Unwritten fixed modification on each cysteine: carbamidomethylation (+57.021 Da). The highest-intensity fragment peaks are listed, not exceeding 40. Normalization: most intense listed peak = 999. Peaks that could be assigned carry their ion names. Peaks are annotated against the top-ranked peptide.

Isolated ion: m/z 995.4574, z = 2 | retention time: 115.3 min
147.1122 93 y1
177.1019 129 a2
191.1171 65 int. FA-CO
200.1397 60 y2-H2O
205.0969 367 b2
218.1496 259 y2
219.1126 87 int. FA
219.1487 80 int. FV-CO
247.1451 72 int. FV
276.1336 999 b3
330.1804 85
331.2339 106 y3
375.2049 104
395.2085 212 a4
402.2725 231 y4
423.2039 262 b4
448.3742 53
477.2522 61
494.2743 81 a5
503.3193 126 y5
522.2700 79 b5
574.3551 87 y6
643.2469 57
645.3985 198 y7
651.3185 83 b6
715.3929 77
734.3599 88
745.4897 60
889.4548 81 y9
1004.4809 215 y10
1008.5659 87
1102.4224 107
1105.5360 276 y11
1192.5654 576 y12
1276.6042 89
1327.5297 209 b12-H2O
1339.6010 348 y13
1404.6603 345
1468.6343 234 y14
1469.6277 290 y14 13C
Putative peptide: GFAFVEM[+15.9949]STDDEAATAIAK (0.99)
Molecular formula: C86H132N20O32S
Monoisotopic mass: 1988.9037 Da
Explained intensity: 83%
Backbone bonds with an ion: 16 of 18
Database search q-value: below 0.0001
Taxon: Bdellovibrio bacteriovorus
Precursor neutral mass: 1988.900 Da

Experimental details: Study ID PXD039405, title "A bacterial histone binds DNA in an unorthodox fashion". Recorded for this sample: organism: Bdellovibrio bacteriovorus; material: cells; extract: whole cell extract; method: Q Exactive, HCD, 120 min gradient. Proteolytic enzyme: trypsin. Fragmented using HCD.